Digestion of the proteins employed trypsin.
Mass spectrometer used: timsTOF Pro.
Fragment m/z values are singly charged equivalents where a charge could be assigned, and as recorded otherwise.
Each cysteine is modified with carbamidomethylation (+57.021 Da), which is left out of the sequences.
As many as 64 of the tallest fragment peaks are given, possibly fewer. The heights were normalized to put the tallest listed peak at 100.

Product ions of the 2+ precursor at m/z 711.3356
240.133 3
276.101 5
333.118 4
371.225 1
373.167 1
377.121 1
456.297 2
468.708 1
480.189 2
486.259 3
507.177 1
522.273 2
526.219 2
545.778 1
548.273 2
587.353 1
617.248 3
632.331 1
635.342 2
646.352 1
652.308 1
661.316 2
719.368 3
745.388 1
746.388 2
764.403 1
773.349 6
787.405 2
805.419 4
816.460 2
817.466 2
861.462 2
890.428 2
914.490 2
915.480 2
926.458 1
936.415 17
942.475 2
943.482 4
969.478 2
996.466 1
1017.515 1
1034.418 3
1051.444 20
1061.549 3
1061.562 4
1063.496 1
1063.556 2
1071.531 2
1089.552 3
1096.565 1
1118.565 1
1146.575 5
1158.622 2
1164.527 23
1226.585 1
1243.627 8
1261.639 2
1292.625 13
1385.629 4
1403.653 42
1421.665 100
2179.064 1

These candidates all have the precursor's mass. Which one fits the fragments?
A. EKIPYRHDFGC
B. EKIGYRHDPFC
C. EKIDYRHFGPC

Choice C, EKIDYRHFGPC. Matches among the b and y ions: 6 for A, 7 for B and 18 for C.

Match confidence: firm, 99%
Explained peaks: b2-H2O (240.133), y2 (276.101), y3 (333.118), b3 (371.225), y7(2+) (468.708), y4 (480.189), b4 (486.259), y8(2+) (526.219), y5 (617.248), y6 (773.349), b6-H2O (787.405), b6 (805.419), y7 (936.415), b7 (942.475), y8-NH3 (1034.418), y8 (1051.444), a8 (1061.549), b8-H2O (1071.531), b8 (1089.552), b9 (1146.575), y9 (1164.527), b10-NH3 (1226.585), b10 (1243.627), y10 (1292.625), prec (1421.665)